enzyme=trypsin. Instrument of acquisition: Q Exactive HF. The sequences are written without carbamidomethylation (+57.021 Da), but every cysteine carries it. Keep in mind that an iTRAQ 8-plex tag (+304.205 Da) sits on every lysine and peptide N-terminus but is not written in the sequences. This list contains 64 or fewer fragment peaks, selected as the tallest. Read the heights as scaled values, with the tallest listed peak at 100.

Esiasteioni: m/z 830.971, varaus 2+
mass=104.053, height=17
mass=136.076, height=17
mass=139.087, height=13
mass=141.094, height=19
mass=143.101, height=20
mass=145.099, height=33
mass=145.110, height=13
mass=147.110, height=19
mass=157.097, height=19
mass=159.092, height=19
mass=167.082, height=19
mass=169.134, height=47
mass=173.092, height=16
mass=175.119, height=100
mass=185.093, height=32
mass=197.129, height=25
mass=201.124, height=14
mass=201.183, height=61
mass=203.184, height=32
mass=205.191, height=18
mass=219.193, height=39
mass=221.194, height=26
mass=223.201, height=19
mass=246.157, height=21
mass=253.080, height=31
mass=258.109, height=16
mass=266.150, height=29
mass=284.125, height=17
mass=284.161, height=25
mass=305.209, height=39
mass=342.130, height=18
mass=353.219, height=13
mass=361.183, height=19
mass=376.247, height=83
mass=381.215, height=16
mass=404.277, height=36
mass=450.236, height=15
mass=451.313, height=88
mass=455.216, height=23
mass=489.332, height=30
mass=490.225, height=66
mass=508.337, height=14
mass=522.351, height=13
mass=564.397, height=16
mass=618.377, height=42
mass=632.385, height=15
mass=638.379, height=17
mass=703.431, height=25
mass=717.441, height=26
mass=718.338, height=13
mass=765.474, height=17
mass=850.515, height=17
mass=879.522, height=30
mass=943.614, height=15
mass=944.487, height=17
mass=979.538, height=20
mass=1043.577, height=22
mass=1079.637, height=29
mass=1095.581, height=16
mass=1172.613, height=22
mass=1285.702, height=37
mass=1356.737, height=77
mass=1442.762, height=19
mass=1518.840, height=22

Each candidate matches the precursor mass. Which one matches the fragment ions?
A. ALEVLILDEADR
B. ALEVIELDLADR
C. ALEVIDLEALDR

Choice A (ALEVLILDEADR). Matching the b and y ions to the spectrum gives 12 for A, 10 for B and 9 for C.

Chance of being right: 0.99
Explained peaks:
y1 175.119
y3 361.183
b1 376.247
b2 489.332
y4 490.225
b3 618.377
b4 717.441
y6 718.338
b6 943.614
y9 1043.577
y10 1172.613
y11 1285.702